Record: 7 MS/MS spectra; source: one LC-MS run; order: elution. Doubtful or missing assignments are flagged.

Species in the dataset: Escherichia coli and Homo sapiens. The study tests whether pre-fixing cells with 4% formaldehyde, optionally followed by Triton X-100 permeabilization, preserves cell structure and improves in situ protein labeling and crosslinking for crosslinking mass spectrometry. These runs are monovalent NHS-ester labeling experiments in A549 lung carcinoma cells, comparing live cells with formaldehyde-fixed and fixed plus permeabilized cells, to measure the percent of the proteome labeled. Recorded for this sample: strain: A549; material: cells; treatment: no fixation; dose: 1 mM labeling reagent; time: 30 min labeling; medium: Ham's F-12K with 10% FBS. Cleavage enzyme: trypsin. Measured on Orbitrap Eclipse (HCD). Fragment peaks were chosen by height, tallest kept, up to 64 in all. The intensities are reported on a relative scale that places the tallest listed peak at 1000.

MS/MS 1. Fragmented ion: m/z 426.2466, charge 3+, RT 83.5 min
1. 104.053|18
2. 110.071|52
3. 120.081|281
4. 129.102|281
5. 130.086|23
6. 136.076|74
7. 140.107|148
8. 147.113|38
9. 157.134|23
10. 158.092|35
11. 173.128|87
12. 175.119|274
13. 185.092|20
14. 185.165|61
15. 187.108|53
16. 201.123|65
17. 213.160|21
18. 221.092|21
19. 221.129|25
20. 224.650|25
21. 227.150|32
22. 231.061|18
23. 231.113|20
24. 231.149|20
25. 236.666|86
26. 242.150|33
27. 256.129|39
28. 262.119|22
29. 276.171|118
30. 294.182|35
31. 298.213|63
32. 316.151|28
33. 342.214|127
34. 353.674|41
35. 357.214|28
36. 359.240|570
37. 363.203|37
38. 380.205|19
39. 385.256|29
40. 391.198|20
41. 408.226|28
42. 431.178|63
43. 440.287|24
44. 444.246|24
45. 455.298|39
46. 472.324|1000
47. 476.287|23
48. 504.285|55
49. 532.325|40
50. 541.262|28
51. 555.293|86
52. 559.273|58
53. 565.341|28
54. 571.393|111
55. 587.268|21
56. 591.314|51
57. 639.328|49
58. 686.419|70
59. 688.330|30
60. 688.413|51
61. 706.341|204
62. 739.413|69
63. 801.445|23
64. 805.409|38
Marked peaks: 175.119 [y1+]; 359.240 [y2+]; 472.324 [y3+]; 236.666 [y3++]; 571.393 [y4+]; 686.419 [y5+]; 801.445 [y6+]; 276.171 [b2+]; 363.203 [b3+]; 476.287 [b4+]; 591.314 [b5+]; 706.341 [b6+]; 353.674 [b6++]; 805.409 [b7+]; 158.092 [y1-NH3+]; 342.214 [y2-NH3+]; 455.298 [y3-NH3+]; 688.330 [b6-H2O+]; 173.128 [internal-SL-CO]; 185.165 [internal-VI-CO]; 201.123 [internal-SL]; 213.160 [internal-VI]; 231.061 [internal-DD]; 298.213 [internal-IK(prop)]; 316.151 [internal-SLD]; 431.178 [internal-SLDD]; 444.246 [internal-KSLD]; 120.081 [imm F]
Best candidate: FKSLDDVIK(prop)R (0.90)
Chemical formula: C58H97N15O17; Explained intensity: 69%; Bonds covered: 8 of 9; Measured neutral mass: 1275.718 Da; Residues the ladder does not order: F1-K2

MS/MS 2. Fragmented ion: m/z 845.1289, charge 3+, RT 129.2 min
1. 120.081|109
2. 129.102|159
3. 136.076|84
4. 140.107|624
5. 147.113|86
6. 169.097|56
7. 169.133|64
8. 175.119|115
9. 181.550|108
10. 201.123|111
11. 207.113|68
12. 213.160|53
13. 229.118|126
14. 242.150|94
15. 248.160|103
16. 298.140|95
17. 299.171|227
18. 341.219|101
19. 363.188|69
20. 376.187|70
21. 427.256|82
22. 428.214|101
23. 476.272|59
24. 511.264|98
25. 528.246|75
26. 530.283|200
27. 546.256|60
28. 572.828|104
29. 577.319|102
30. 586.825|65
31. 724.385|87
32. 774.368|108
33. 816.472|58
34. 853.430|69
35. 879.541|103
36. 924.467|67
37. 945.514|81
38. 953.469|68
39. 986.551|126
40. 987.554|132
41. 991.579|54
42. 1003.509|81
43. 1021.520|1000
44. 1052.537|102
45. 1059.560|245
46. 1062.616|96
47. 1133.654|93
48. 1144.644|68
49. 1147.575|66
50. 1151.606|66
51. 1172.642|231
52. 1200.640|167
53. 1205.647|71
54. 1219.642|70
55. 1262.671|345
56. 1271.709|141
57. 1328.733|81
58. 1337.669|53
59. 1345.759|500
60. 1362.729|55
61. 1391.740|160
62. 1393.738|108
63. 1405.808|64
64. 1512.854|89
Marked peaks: 147.113 [y1+]; 248.160 [y2+]; 363.188 [y3+]; 476.272 [y4+]; 577.319 [y5+]; 724.385 [y6+]; 853.430 [y7+]; 924.467 [y8+]; 1021.520 [y9+]; 511.264 [y9++]; 1205.647 [y10+]; 1262.671 [y11+]; 816.472 [b8+]; 945.514 [b9+]; 1059.560 [b11+]; 530.283 [b11++]; 1172.642 [b12+]; 586.825 [b12++]; 1271.709 [b13+]; 1328.733 [b14+]; 1512.854 [b15+]; 129.102 [y1-H2O+]; 1003.509 [y9-H2O+]; 1144.644 [a12+]; 169.097 [internal-PA]; 201.123 [internal-ID-CO]; 213.160 [internal-LV]; 229.118 [internal-ID]; 242.150 [internal-GK(prop)]; 298.140 [internal-PAE]; 341.219 [internal-VGK(prop)]; 546.256 [internal-PAEFT]; 120.081 [imm F]
Best candidate: VK(prop)AHGPGLEGGLVGK(prop)PAEFTIDTK (0.80); none of these (0.20)
Measured neutral mass: 2532.365 Da

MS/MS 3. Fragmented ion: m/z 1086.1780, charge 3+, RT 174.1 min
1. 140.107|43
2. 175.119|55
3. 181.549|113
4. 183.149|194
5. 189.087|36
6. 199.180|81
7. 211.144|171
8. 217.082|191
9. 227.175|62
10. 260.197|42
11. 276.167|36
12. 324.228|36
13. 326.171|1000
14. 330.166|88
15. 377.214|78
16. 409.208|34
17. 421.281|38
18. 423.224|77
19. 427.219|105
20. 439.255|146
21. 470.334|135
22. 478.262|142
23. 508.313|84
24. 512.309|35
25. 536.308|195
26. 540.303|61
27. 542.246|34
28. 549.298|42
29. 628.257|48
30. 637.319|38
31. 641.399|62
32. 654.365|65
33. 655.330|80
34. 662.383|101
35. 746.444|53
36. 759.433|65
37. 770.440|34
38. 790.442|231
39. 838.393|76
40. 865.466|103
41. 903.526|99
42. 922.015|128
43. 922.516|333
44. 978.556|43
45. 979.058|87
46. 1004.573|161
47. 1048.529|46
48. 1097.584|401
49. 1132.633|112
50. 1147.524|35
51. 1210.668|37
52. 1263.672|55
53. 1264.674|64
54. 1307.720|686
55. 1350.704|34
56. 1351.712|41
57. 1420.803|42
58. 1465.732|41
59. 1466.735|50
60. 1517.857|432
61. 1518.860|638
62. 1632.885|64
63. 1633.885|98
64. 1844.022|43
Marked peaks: 175.119 [y1+]; 276.167 [y2+]; 377.214 [y3+]; 478.262 [y4+]; 1264.674 [y10+]; 1351.712 [y11+]; 1465.732 [y12+]; 227.175 [b2+]; 199.180 [a2+]; 1466.735 [y12+ isotope]
Best candidate: LLEDGEDFNLGDALDSSNSMQTIQK(cam)TTTR (0.30); LLEDGEDFNLGDALDSSNSM(cam)QTIQKTTTR (0.10); none of these (0.60)
Localization is not certain.
Measured neutral mass: 3255.512 Da

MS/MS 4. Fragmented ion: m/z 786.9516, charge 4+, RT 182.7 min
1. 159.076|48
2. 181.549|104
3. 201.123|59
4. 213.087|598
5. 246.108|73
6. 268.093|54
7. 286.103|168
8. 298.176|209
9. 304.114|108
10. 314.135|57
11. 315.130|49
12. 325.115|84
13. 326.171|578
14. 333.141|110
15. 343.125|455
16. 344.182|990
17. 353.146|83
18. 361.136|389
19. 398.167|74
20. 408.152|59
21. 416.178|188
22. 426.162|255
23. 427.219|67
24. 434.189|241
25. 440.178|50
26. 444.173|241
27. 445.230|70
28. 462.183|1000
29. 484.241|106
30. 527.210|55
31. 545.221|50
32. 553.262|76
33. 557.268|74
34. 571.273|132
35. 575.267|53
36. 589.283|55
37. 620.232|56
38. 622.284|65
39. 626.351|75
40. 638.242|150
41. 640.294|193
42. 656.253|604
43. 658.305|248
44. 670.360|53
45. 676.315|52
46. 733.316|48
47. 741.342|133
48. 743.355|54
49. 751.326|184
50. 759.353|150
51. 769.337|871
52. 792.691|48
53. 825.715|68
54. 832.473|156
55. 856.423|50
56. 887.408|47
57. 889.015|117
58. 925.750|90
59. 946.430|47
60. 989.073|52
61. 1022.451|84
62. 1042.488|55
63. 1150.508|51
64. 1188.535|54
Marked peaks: no ion series assigned
Best candidate: VVLKSKDDQVTVIGAGVTLHEALAAAELLK(prop) (0.10); VVLKSK(prop)DDQVTVIGAGVTLHEALAAAELLK (0.10); VVLK(prop)SKDDQVTVIGAGVTLHEALAAAELLK (0.10); none of these (0.70)
Localization is not certain.
Measured neutral mass: 3143.777 Da

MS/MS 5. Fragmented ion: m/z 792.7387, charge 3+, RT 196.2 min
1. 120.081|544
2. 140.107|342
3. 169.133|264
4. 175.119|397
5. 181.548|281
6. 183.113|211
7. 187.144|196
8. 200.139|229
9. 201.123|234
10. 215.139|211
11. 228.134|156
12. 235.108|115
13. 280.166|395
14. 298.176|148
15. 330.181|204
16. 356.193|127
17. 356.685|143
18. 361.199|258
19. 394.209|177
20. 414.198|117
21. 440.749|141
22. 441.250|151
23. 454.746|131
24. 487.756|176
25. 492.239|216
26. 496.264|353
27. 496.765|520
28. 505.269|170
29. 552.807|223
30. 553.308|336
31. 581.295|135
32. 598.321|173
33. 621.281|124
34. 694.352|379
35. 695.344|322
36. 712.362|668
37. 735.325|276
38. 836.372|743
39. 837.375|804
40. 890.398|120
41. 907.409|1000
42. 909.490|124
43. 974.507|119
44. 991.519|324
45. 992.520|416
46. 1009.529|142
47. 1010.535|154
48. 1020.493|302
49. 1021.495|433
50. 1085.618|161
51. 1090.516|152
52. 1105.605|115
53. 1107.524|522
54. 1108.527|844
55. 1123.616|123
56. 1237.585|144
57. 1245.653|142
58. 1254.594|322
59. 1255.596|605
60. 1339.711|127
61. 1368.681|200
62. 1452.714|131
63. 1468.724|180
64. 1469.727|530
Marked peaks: 175.119 [y1+]; 361.199 [y2+]; 492.239 [y3+]; 621.281 [y4+]; 735.325 [y5+]; 836.372 [y6+]; 907.409 [y7+]; 1020.493 [y8+]; 1107.524 [y9+]; 1254.594 [y10+]; 1468.724 [y12+]; 228.134 [b2+]; 414.198 [b4+]; 598.321 [b5+]; 712.362 [b6+]; 356.685 [b6++]; 454.746 [b8++]; 1009.529 [b9+]; 505.269 [b9++]; 581.295 [b5-NH3+]; 694.352 [b6-H2O+]; 991.519 [b9-H2O+]; 496.264 [b9-H2O++]; 552.807 [b10-H2O++]; 200.139 [a2+]; 183.113 [internal-VT-H2O]; 187.144 [internal-TI-CO]; 201.123 [internal-VT]; 215.139 [internal-TI]; 235.108 [internal-FS]; 280.166 [internal-PVT-H2O]; 298.176 [internal-PVT]; 356.193 [internal-GK(prop)N]; 120.081 [imm F]; 1010.535 [b9+ isotope]
Best candidate: QVEGK(prop)NPVTIFSLATNEMWR (0.90)
Chemical formula: C106H166N28O32S; Explained intensity: 55%; Bonds covered: 16 of 19; Measured neutral mass: 2375.194 Da; Residues the ladder does not order: Q1-V2, E3-G4, P7-V8

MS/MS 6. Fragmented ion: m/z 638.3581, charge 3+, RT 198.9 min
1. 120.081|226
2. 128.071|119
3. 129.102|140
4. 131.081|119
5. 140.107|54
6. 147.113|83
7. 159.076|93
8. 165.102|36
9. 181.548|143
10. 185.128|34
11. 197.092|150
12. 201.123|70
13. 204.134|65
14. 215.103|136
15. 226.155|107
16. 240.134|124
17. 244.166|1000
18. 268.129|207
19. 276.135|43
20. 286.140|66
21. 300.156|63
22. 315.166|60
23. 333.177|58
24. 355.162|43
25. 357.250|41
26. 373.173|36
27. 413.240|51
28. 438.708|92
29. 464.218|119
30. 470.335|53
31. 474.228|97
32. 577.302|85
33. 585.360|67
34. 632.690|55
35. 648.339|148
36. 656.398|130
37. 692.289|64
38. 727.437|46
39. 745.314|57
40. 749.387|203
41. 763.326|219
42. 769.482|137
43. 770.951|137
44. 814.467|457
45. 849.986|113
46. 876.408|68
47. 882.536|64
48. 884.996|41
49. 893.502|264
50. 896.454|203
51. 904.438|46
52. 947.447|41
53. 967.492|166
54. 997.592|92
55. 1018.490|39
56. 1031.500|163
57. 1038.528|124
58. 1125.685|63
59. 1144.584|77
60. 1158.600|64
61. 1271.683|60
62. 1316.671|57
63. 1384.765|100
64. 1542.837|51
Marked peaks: 147.113 [y1+]; 244.166 [y2+]; 357.250 [y3+]; 470.335 [y4+]; 585.360 [y5+]; 656.398 [y6+]; 769.482 [y7+]; 997.592 [y9+]; 159.076 [b2+]; 1031.500 [b10+]; 1144.584 [b11+]; 129.102 [y1-H2O+]; 226.155 [y2-H2O+]; 131.081 [a2+]; 300.156 [internal-LAD]; 413.240 [internal-LK(prop)D]
Best candidate: ASASSTNLK(prop)DILADLIPK (0.90)
Chemical formula: C84H145N21O29; Explained intensity: 33%; Bonds covered: 10 of 17; Measured neutral mass: 1912.052 Da; Residues the ladder does not order: A1-S2, A3-K9

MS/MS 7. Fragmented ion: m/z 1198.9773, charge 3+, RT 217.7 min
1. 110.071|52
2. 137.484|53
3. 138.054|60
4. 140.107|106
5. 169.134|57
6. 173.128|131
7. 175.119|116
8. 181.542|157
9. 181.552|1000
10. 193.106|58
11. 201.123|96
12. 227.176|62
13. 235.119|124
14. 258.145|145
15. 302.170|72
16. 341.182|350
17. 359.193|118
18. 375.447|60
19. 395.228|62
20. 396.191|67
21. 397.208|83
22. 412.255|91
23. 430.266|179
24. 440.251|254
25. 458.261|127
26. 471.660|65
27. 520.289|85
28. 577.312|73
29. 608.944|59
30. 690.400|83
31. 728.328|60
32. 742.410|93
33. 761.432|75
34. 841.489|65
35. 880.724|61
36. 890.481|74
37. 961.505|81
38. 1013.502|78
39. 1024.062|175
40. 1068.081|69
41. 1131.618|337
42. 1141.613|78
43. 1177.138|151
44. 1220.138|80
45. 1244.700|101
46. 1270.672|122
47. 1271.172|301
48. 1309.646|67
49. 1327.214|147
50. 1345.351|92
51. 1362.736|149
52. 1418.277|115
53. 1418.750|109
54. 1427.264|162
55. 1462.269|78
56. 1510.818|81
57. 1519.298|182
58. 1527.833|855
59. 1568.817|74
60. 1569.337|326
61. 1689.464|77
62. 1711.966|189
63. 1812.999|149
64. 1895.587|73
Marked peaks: 175.119 [y1+]; 520.289 [y4+]; 577.312 [y5+]; 690.400 [y6+]; 761.432 [y7+]; 890.481 [y8+]; 961.505 [y9+]; 1131.618 [y11+]; 1244.700 [y12+]; 1527.833 [y14+]; 1711.966 [y15+]; 1812.999 [y16+]; 1024.062 [y18++]; 1220.138 [y22++]; 1270.672 [y23++]; 1327.214 [y24++]; 1362.736 [y25++]; 1462.269 [y27++]; 1519.298 [y28++]; 1568.817 [y29++]; 201.123 [b2+]; 302.170 [b3+]; 359.193 [b4+]; 458.261 [b5+]; 742.410 [b8+]; 1510.818 [y14-NH3+]; 341.182 [b4-H2O+]; 440.251 [b5-H2O+]; 173.128 [a2+]; 430.266 [a5+]; 235.119 [internal-PH]; 258.145 [internal-TGV]; 110.071 [imm H]; 1271.172 [y23++ isotope]
Best candidate: SLTGVVNAQALTSAFSPHTK(prop)PWIGLAEALGTLMR isolated at M+1 (0.90)
Chemical formula: C162H261N43O47S; Explained intensity: 60%; Bonds covered: 24 of 33; Measured neutral mass: 3593.910 Da (M+1 peak); Residues the ladder does not order: S1-L2, S13-S16, P17-H18, P21-W22, G24-L25, T31-M33